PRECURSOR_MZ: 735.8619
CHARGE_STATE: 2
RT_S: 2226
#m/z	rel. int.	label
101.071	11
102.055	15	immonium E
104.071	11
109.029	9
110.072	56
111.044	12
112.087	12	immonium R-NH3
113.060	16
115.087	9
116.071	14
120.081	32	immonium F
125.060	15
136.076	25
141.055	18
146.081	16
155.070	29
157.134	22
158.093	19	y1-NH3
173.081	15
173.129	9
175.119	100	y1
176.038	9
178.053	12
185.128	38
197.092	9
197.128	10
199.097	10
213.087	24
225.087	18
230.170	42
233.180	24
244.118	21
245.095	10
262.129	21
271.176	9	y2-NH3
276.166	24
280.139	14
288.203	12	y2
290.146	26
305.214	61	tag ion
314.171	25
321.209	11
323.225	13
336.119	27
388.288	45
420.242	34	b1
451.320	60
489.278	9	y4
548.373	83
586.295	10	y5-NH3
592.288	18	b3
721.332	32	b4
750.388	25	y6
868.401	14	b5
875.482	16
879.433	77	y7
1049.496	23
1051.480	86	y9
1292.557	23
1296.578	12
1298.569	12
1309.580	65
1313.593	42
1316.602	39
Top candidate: (tmtpro)-DGDEFNNSIR (99%)
Mods: a TMTpro tag on the N-terminus
Matched intensity: 34%
Bond coverage: 7 of 9
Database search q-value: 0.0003
From protein: Dedicator of cytokinesis protein 5 (DOCK5, Q9H7D0)
Order not fixed by the main ion series: G2-D3, N7-S8

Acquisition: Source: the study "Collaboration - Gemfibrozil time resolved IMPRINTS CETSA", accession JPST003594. The sample was prepared from Homo sapiens. Time-resolved IMPRINTS-CETSA (thermal shift proteomics) study of PC3 prostate cancer cells treated with 1 mM gemfibrozil, to find proteins whose thermal stability changes over time after treatment. DMSO control and four treatment times (30 min, 2 h, 6 h, 12 h) in three biological replicates were TMT16-multiplexed per heating temperature and fractionated before LC-MS. Conditions of this sample: strain: PC3; fraction: 18. Protease for the digest: trypsin. Instrument: Q Exactive (fragmentation by HCD).